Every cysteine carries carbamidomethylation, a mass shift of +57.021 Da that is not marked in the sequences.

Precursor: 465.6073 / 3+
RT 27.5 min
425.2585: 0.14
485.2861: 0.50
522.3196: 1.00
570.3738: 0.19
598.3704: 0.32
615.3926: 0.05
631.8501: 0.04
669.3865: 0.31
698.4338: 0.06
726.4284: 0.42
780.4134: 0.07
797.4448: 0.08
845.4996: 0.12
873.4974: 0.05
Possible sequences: {"IRSQIQFPIHR": 0.99}
Formula: C63H103N21O15
Matched intensity: 93%
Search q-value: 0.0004
Observed mass: 1393.800 Da
Order taken from the database: I1-Q4, P8-R11
Fragment assignments: b4 (485.2861), y4 (522.3196), a5 (570.3738), b5 (598.3704), y5 (669.3865), a6 (698.4338), b6 (726.4284), y6-NH3 (780.4134), y6 (797.4448), a7 (845.4996), b7 (873.4974)

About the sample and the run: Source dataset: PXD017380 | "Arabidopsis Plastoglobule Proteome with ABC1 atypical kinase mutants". The material is from Arabidopsis thaliana. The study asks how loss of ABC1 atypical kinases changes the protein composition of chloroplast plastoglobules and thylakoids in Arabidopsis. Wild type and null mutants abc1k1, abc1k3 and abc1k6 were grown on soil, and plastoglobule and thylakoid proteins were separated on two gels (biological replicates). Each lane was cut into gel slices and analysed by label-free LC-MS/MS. Sample details: strain: Col-0; time: 2.5 weeks growth; medium: soil, 16 hour photoperiod. The sample was digested using trypsin. Measurements were performed with Q Exactive as the instrument.